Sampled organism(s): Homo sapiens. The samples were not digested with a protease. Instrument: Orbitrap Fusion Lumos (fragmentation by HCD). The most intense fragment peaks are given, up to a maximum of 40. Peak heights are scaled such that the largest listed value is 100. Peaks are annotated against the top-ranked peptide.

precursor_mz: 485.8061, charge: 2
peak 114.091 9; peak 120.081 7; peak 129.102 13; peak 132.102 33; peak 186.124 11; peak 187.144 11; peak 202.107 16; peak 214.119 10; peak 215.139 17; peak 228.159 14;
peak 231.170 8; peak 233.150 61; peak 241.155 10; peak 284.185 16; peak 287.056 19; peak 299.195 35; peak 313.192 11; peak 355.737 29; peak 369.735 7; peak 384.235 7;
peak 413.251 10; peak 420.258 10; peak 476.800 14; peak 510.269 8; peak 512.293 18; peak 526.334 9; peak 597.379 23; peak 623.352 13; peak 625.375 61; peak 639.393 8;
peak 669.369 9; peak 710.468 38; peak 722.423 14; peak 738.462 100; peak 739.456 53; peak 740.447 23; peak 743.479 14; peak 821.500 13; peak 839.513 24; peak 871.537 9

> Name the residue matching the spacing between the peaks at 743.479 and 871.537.
Gap of 128.058 observed, consistent with residue mass 128.059 for glutamine (Q).

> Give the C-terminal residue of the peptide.
Leucine or isoleucine (L/I)

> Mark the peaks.
- b6, 738.462
- y2, 233.150
- b5, 625.375
- a6, 710.468
- y1, 132.102
- b7, 839.513
- a5, 597.379
- b4, 512.293
- y2-H2O, 215.139
- y6, 743.479
- prec-H2O^2, 476.800
- b7-H2O, 821.500
- b5^2, 313.192
- b7^2, 420.258
- y7, 871.537
- y1-H2O, 114.091
- b3, 384.235
- b6^2, 369.735

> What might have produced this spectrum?
  VQRQLLTL (secure)

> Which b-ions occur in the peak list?
b3, b4, b5, b6 and b7.

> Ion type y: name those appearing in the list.
y1, y2, y6 and y7.